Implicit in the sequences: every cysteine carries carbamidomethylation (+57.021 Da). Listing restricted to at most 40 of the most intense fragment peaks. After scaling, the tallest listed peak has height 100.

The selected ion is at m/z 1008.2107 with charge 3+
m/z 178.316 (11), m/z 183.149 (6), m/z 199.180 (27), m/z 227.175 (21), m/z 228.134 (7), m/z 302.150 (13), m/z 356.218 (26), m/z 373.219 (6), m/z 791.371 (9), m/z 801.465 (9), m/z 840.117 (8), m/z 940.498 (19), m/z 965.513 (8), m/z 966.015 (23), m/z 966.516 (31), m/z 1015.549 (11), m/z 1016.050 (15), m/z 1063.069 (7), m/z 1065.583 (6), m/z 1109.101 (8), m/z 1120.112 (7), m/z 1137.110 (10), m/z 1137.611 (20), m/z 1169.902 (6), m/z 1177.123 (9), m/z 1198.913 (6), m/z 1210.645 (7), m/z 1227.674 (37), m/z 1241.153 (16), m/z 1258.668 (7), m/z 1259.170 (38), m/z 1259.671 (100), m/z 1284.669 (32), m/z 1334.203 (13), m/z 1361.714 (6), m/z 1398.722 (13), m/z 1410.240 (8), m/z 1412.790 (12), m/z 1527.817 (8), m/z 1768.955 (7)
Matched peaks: 1227.674: y11; 1284.669: y24^2+; 199.180: a2; 356.218: b3; 227.175: b2; 1241.153: y23^2+; 1398.722: y26^2+; 1334.203: y25^2+; 1412.790: y13; 1177.123: y21^2+; 801.465: y7; 1527.817: y14; 1063.069: y19^2+; 1768.955: y16; 1210.645: y11-NH3; 373.219: y3
Rank 1: IIEVSGADIENIQLDGKPLTDLLMAPTR
Confidence: probable
Alternative assignments: none close
Modified residues: none
Molecular formula: C132H224N34O44S
Precursor error: +1.5 ppm
Explained intensity: 39%
Backbone bonds with an ion: 12 of 27

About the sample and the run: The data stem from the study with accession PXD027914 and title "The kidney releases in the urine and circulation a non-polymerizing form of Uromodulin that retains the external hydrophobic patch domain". Conditions of this sample: organism: Homo sapiens; method: Orbitrap Fusion Lumos, trypsin digest, EThcD. Protease for the digest: trypsin. Peptides were fragmented with HCD.